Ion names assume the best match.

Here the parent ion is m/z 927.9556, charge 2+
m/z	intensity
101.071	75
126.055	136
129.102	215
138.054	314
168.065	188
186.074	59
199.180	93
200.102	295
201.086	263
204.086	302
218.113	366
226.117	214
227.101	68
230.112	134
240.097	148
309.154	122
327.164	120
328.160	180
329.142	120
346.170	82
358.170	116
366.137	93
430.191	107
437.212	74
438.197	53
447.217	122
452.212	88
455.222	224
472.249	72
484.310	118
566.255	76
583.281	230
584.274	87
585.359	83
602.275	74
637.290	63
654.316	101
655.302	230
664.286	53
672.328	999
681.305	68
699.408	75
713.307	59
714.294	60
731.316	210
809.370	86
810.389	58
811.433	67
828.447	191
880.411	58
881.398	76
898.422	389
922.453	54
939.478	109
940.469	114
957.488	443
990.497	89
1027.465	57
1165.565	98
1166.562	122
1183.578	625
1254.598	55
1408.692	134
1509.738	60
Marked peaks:
- y2, 218.113
- y3, 346.170
- y4, 447.217
- y6, 672.328
- y8, 898.422
- y9, 1027.465
- b4, 484.310
- b5, 585.359
- b7, 828.447
- b8, 957.488
- b10, 1183.578
- b12, 1408.692
- b13, 1509.738
- y2-H2O, 200.102
- y2-NH3, 201.086
- y3-H2O, 328.160
- y3-NH3, 329.142
- y4-NH3, 430.191
- y6-H2O, 654.316
- y6-NH3, 655.302
- y8-H2O, 880.411
- y8-NH3, 881.398
- b8-H2O, 939.478
- b10-H2O, 1165.565
- b10-NH3, 1166.562
- b14-H2O++, 810.389
- a2, 199.180
- PQ internal, 226.117
- EP internal, 227.101
- QT internal, 230.112
- PQT-H2O internal, 309.154
- PQT internal, 327.164
- QTQ internal, 358.170
- PEPQ internal, 452.212
- PQTQ internal, 455.222
- PQTQQ internal, 583.281
- immonium Q, 101.071
Candidate: LLKETNEEPEPQTQQA
Reliability: 0.99
Modified residues: none | Formula: C78H127N21O31 | Monoisotopic mass: 1853.9007 Da | Intensity explained: 70% | Cleavages seen: 8 of 15 | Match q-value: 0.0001 | Measured neutral mass: 1853.897 Da

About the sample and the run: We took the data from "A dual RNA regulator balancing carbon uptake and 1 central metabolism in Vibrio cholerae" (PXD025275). The sample is from Vibrio cholerae O1 biovar El Tor str. N16961. The enzyme used for digestion was trypsin. The instrument was Q Exactive Plus, and the fragmentation method was HCD.